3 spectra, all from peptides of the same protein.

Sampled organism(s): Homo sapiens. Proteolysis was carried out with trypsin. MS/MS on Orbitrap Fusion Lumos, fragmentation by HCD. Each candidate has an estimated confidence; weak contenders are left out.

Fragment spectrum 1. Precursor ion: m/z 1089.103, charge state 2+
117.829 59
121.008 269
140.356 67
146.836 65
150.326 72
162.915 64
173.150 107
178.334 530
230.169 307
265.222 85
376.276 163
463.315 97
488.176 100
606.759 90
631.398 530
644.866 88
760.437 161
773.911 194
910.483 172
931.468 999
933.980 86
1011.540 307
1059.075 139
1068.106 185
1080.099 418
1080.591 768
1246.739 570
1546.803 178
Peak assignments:
  376.276 y1
  631.398 y4
  760.437 y5
  1246.739 y7
  931.468 b6
  644.866 b7^2
  1546.803 b9
  773.911 b9^2
  1080.099 prec-H2O^2
  1080.591 prec-NH3^2
  230.169 cleaved tag
Best match: [TMT6plex]-AREETDK[TMT6plex]EEPASK[TMT6plex] 99%

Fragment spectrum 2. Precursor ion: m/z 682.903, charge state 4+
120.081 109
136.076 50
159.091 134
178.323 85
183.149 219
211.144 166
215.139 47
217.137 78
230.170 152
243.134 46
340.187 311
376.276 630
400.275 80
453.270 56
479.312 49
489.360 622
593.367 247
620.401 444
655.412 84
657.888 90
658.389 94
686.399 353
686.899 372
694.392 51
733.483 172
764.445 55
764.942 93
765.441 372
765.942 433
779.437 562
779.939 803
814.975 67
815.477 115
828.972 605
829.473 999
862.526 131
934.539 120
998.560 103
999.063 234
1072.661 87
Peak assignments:
  376.276 y1
  489.360 y2
  620.401 y3
  733.483 y4
  862.526 y5
  1072.661 y7
  479.312 b4^2
  593.367 b6^2
  657.888 b7^2
  686.399 b8^2
  779.437 b9^2
  828.972 b10^2
  998.560 b13^2
  183.149 internal PL-CO
  211.144 internal PL
  215.139 internal LE-CO
  243.134 internal LE
  340.187 internal PLE
  453.270 internal PLEI
  159.091 imm. W
  230.170 cleaved tag
  658.389 b7^2 13C
  686.899 b8^2 13C
  779.939 b9^2 13C
  829.473 b10^2 13C
  999.063 b13^2 13C
Best match: [TMT6plex]-EQIK[TMT6plex]LDEGWVPLEIMIK[TMT6plex] 99%

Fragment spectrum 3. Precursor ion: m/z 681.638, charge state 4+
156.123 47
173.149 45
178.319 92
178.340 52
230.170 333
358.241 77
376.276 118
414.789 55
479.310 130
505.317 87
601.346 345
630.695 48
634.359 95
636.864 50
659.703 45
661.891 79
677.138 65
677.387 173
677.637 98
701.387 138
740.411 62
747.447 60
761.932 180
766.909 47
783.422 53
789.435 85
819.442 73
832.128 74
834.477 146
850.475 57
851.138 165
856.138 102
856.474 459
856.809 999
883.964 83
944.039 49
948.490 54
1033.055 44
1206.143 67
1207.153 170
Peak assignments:
  376.276 y1
  505.317 y2
  634.359 y3
  747.447 y4
  834.477 y5
  661.891 y7^2
  761.932 y9^2
  819.442 y10^2
  883.964 y11^2
  948.490 y12^2
  789.435 y14^3
  358.241 b2^2
  414.789 b3^2
  479.310 b4^2
  601.346 b6^2
  636.864 b7^2
  701.387 b8^2
  766.909 b9^2
  630.695 b10^3
  659.703 b11^3
  740.411 b13^3
  783.422 b14^3
  677.138 prec-H2O^4
  677.387 prec-NH3^4
  230.170 cleaved tag
  677.637 prec-NH3^4 13C
Best match: [TMT6plex]-QK[TMT6plex]LEEDAEMK[TMT6plex]SLEEK[TMT6plex] 99%

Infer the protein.
Lupus La protein (SSB, P05455).

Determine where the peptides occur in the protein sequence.
EQIKLDEGWVPLEIMIK (38-54), QKLEEDAEMKSLEEK (215-229), AREETDKEEPASK (385-397).

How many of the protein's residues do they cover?
They cover 45 of 408 residues (11%).